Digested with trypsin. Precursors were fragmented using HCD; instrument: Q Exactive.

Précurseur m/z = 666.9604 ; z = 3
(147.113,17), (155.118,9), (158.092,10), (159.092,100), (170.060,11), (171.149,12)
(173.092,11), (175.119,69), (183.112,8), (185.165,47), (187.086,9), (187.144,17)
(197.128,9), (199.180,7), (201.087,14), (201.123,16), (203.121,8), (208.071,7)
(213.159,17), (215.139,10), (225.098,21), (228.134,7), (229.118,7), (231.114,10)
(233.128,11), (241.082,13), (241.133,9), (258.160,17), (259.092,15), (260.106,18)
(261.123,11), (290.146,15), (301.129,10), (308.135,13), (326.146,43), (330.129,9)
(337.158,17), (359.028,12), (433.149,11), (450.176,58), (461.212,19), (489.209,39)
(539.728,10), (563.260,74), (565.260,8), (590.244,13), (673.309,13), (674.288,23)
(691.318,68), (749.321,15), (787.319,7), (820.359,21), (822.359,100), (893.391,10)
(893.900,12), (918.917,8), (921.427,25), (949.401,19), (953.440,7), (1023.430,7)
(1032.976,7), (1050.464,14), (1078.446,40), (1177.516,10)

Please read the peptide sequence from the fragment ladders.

Since the precursor at m/z 666.9604 has charge 3+, its neutral mass is 1997.859 Da.

Stepping through the y ions from the C-terminus, beginning from water plus a proton (19.018):
y1 175.119: +156.101 = R
y2 290.146: +115.027 = D
y3 450.176: +160.030 = C(+57.02)
y4 563.260: +113.084 = L/I
y5 691.318: +128.058 = Q
y6 822.359: +131.041 = M
y7 921.427: +99.068 = V
y8 1050.464: +129.037 = E
Spacing between the final y ion and MH+: 948.40 = a gap, left open

With a proton (1.007) as the starting point, the b ladder from the N-terminus reads:
b? 326.146: +325.139 = a gap, left open
b? 489.209: +163.063 = Y
b? 749.321: +260.112 = tentatively L/I + M(+15.99), or P + Y, order unknown
b? 820.359: +71.038 = A
b? 949.401: +129.042 = E
b? 1078.446: +129.045 = E
b? 1177.516: +99.070 = V

Result: <325.139>Y<260.112>AEEVMQLC[Carbamidomethyl]DR, incomplete where a mass is shown. Mass does not tell L from I, so L stands for either.

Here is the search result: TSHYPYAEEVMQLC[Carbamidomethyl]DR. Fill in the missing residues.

325.139 = TSH (calculated 325.139)
260.112 = PY (calculated 260.116)
Its calculated mass is 1997.861 Da, and the precursor gives 1997.859.

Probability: 99%
Identified fragments: 158.09 y1-17, 173.09 int(AE-28), 175.12 y1, 201.09 int(AE), 201.12 int(EV-28), 203.12 int(VM-28), 225.10 int(SH), 229.12 int(EV), 231.11 int(VM), 233.13 int(YP-28), 241.08 int(EE-18), 259.09 int(EE), 260.11 int(MQ), 261.12 int(YP), 290.15 y2, 301.13 int(HY), 308.14 b3-18, 326.15 b3, 330.13 int(AEE), 337.16 y5-18^2, 433.15 y3-17, 450.18 y3, 461.21 a4, 489.21 b4, 539.73 b9^2, 563.26 y4, 590.24 int(PYAEE), 673.31 y5-18, 674.29 y5-17, 691.32 y5, 749.32 b6, 820.36 b7, 822.36 y6, 921.43 y7, 949.40 b8, 1050.46 y8, 1078.45 b9, 1177.52 b10